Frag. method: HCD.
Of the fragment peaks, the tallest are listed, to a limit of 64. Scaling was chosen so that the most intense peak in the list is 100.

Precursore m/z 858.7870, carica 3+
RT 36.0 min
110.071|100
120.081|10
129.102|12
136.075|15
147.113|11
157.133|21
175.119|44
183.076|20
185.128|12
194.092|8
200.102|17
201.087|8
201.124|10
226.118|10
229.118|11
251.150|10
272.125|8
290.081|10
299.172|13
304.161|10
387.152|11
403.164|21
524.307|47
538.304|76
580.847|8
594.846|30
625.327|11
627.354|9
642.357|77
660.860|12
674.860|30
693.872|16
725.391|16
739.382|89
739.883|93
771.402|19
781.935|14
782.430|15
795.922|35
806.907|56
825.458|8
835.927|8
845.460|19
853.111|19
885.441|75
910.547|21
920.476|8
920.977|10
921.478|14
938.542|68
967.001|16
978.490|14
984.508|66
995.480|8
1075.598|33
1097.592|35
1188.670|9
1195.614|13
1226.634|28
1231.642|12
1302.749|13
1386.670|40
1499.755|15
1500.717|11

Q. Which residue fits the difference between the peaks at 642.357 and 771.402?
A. The spacing of 129.045 matches glutamate (E), whose residue mass is 129.043.

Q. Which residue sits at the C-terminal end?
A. It is arginine (R).

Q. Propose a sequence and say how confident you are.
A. IANATRPTIHLC(+57.02)EIVNEPQLER
Probability correct: 0.99

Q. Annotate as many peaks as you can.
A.
imm(H) 110.071
a2 157.133
y1 175.119
b2 185.128
int(PQ) 226.118
int(IH) 251.150
int(C(+57.02)E) 290.081
b3 299.172
y2 304.161
int(LC(+57.02)E) 403.164
b10^2+ 538.304
b11^2+ 594.846
y5-NH3 625.327
b6 627.354
y5 642.357
b12^2+ 674.860
b13^2+ 739.382
b13^2+ 13C 739.883
y6 771.402
b14^2+ 795.922
b8 825.458
b15^2+ 845.460
parent-NH3^3+ 853.111
y7 885.441
a9 910.547
b9 938.542
b17^2+ 967.001
y8 984.508
b10 1075.598
y9 1097.592
y20^2+ 1195.614
y10 1226.634
y11 1386.670
y12 1499.755

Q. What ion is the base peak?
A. The signal at m/z 110.071 corresponds to imm(H), namely the immonium ion of histidine.

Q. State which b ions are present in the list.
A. b2, b3, b6, b8, b9, b10, b11, b12, b13, b14, b15 and b17.

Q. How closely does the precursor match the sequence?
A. The expected m/z is 858.7867, making the error +0.3 ppm.